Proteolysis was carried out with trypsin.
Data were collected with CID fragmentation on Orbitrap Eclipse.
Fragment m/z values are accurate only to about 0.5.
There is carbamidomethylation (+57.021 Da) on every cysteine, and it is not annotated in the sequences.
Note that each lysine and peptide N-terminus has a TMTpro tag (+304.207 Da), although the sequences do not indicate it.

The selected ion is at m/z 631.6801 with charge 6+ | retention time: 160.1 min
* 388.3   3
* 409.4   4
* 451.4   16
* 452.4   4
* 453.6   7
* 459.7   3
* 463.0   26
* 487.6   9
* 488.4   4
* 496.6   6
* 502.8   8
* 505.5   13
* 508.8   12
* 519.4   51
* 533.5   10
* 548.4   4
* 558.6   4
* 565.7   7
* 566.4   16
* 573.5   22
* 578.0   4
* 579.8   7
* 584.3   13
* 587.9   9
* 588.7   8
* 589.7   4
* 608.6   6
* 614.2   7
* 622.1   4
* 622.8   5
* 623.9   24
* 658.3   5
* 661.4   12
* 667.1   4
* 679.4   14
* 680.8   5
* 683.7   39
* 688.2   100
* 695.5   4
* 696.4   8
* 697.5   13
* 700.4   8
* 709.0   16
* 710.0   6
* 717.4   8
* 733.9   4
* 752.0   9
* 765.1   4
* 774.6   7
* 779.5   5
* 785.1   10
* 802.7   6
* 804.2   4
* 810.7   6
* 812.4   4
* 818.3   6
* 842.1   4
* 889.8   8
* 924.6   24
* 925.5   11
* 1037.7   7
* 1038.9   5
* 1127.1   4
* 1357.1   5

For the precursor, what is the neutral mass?
By the relation M = (m/z − 1.00728) × 6, M is 3784.037 Da.

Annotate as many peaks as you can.
451.4 y(1), 452.4 y(1) M+1, 463.0 b(5)^2, 505.5 a(2), 508.8 y(6)^2, 519.4 b(6)^2, 533.5 b(2), 573.5 y(7)^2, 623.9 y(8)^2, 661.4 y(16)^3, 683.7 y(3)-H2O, 696.4 b(3), 709.0 y(10)^2, 785.1 y(19)^3, 810.7 b(4), 924.6 b(5), 925.5 b(5) M+1, 1037.7 b(6), 1038.9 b(6) M+1

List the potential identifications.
{"LDYNNIPTVVFSHPPIGTVGLTEDEAIHK": "99%"}

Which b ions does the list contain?
b2, b3, b4, b5 and b6.

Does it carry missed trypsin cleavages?
None present.

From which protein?
Glutathione reductase, mitochondrial (GSR, P00390), residues 406 to 434.